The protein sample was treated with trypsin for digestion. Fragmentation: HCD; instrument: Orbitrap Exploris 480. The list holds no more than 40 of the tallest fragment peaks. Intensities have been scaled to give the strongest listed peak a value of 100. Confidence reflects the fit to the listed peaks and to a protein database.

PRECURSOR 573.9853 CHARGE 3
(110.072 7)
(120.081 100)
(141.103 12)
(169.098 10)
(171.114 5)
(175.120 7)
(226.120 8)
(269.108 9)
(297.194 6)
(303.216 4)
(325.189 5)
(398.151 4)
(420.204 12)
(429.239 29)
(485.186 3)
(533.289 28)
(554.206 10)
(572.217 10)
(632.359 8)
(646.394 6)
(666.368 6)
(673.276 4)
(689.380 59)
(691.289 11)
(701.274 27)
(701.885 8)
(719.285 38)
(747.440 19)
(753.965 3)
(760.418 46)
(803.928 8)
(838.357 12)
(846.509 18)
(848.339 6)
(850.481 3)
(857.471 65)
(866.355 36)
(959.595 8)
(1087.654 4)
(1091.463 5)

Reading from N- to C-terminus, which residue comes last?
Arginine, R.

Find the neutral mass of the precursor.
That works out to 1718.934 Da: (m/z − 1.00728) × 3.

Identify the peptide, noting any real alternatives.
LGFADEQIVTTLEKR - 99%

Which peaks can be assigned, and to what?
120.081 -> imm(F); 171.114 -> b2; 175.120 -> y1; 303.216 -> y2; 646.394 -> y5; 666.368 -> y11(2+); 701.885 -> y12(2+); 747.440 -> y6; 803.928 -> y14(2+); 846.509 -> y7; 959.595 -> y8; 1087.654 -> y9
Another precursor seems to contribute: HMESSFFPAGVIMNR [z=3] - 269.108 -> b2; 398.151 -> b3; 420.204 -> y3; 485.186 -> b4; 533.289 -> y4; 572.217 -> b5; 632.359 -> y5; 689.380 -> y6; 719.285 -> b6; 760.418 -> y7; 857.471 -> y8; 866.355 -> b7; 1091.463 -> b10